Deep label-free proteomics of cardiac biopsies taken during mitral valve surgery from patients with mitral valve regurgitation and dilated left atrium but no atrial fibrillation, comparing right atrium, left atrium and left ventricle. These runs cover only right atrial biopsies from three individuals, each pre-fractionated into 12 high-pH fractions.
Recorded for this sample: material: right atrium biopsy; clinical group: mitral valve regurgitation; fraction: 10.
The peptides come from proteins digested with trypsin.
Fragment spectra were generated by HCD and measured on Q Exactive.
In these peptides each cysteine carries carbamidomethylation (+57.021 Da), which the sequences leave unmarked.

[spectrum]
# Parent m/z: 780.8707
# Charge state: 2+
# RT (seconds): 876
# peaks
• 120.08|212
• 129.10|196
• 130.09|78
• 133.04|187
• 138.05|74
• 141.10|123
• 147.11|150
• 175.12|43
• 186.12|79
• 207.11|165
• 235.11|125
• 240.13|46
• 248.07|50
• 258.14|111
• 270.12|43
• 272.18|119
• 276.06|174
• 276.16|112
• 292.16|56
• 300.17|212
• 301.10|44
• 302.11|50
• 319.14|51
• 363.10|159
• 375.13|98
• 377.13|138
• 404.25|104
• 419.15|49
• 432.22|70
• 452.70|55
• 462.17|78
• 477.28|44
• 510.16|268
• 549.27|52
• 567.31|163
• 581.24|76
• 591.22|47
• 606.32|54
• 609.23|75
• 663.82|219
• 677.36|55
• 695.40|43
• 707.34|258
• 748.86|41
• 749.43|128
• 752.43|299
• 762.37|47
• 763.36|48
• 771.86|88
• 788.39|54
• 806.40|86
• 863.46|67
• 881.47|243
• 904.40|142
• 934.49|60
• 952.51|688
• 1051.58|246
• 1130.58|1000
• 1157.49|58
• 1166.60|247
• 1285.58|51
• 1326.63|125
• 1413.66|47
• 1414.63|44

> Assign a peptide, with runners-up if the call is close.
FSCDVAEGKYKEK
P(correct): 99%

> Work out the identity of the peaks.
imm(F) at 120.08, y(1)-H2O at 129.10, y(1)-NH3 at 130.09, imm(C(cam)) at 133.04, y(1) at 147.11, internal-GK at 186.12, a(2) at 207.11, b(2) at 235.11, internal-SC at 248.07, y(2)-H2O at 258.14, internal-CD at 276.06, y(2) at 276.16, internal-KY at 292.16, internal-SCD at 363.10, internal-CDV at 375.13, b(3)-H2O at 377.13, y(3) at 404.25, internal-SCDV at 462.17, internal-GKYK at 477.28, b(4) at 510.16, y(4) at 567.31, a(5) at 581.24, b(5)-H2O at 591.22, b(5) at 609.23, y(11)(2+) at 663.82, y(5) at 695.40, y(12)(2+) at 707.34, y(6) at 752.43, precursor-H2O(2+) at 771.86, y(7)-H2O at 863.46, y(7) at 881.47, y(8)-H2O at 934.49, y(8) at 952.51, y(9) at 1051.58, b(10) at 1157.49, y(10) at 1166.60, b(11) at 1285.58, y(11) at 1326.63, y(12) at 1413.66, b(12) at 1414.63

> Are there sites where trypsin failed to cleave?
The peptide has 2, after K9 and K11.

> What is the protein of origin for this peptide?
Glycogen debranching enzyme (AGL, P35573), residues 257 to 269.

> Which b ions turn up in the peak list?
b2, b4, b5, b10, b11 and b12.

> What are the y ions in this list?
y1, y2, y3, y4, y5, y6, y7, y8, y9, y10, y11 and y12.